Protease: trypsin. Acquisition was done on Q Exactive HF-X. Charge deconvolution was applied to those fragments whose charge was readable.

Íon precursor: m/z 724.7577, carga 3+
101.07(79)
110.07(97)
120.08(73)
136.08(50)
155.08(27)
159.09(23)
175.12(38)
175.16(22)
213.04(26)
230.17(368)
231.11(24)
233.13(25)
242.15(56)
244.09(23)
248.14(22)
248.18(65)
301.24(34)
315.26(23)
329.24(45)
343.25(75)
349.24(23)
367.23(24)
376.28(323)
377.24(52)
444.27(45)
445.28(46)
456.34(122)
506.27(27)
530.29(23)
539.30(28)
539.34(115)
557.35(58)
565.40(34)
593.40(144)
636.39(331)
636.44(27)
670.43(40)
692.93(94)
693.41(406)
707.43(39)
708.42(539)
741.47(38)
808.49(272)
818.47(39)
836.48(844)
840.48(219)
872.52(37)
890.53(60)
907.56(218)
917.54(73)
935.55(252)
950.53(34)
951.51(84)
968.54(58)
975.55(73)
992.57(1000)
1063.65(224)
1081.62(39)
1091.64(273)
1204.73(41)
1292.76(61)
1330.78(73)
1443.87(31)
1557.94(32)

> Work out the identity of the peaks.
376.28 (y1), 539.34 (y2), 636.39 (y3), 693.41 (y4), 840.48 (y5), 968.54 (y6), 1081.62 (y7), 343.25 (b1), 456.34 (b2), 593.40 (b3), 708.42 (b4), 836.48 (b5), 935.55 (b6), 992.57 (b7), 1091.64 (b8), 1204.73 (b9), 951.51 (y6-NH3), 818.47 (b5-H2O), 917.54 (b6-H2O), 975.55 (b7-NH3), 315.26 (a1), 565.40 (a3), 808.49 (a5), 907.56 (a6), 1063.65 (a8), 155.08 (int. GP), 242.15 (int. IQ), 244.09 (int. DQ), 101.07 (imm(Q)), 110.07 (imm(H)), 120.08 (imm(F)), 136.08 (imm(Y)), 230.17 (tag ion)

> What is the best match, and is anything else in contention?
(+229.16)-LLHDQVGVIQFGPYK(+229.16)
Estimated confidence: almost certain

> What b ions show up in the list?
b1, b2, b3, b4, b5, b6, b7, b8 and b9.

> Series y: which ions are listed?
y1, y2, y3, y4, y5, y6 and y7.